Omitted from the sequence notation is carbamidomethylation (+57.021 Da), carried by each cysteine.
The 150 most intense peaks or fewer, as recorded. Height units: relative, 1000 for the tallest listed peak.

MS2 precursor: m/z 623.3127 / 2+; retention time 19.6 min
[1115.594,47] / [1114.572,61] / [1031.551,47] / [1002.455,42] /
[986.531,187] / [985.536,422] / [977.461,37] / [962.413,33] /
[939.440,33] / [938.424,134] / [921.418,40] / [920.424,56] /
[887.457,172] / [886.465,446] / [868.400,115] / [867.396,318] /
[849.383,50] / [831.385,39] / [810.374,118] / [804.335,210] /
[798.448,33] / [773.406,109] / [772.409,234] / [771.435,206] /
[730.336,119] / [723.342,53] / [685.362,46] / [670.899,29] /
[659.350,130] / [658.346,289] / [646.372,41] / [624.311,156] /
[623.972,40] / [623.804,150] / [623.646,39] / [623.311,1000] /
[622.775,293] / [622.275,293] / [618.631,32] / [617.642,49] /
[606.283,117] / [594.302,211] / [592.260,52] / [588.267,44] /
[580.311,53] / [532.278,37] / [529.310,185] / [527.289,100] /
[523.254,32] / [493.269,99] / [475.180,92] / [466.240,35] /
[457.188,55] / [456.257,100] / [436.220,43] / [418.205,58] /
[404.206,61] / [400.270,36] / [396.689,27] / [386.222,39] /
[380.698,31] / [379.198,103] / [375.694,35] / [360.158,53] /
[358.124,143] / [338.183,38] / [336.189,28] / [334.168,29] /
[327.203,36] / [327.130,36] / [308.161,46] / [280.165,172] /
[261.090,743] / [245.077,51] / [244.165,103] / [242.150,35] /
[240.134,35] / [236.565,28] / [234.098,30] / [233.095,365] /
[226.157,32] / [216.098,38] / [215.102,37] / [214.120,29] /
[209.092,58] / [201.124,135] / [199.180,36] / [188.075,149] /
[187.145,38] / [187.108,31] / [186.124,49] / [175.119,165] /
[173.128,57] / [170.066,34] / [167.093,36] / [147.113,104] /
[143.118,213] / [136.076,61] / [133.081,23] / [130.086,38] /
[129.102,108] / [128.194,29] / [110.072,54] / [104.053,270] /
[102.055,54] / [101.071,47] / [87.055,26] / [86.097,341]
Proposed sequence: MEVDIEERPK
Estimated confidence: high
Modifications: none
Formula: C52H88N14O19S
Error: +3.0 ppm
Intensity explained: 47%
Backbone bonds with an ion: 9 of 9
Protein: Nucleolar protein 16 (NOP16, Q9Y3C1)
Residues: 76-85
Peaks accounted for: y1 = 147.113; y2 = 244.165; y3 = 400.270; y4 = 529.310; y5 = 658.346; y6 = 771.435; y6(2+) = 386.222; y7 = 886.465; y8 = 985.536; y8(2+) = 493.269; y9 = 1114.572; b2 = 261.090; b3 = 360.158; b4 = 475.180; b5 = 588.267; b8 = 1002.455; y1-H2O = 129.102; y1-NH3 = 130.086; a2 = 233.095; p(2+) = 623.311; VD-CO internal = 187.108; VD internal = 215.102; imm. L/I = 86.097; imm. E = 102.055; imm. M = 104.053; a2 13C = 234.098; y5 13C = 659.350; y8 13C = 986.531

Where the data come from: In terms of species, the sample is from Homo sapiens. Experimental condition: run type: fraction series; strain: MHCC97H; material: cells; health: hepatocellular carcinoma; method: Q Exactive, data-dependent LC-MS/MS; fraction: fraction 17. Frag. method: HCD.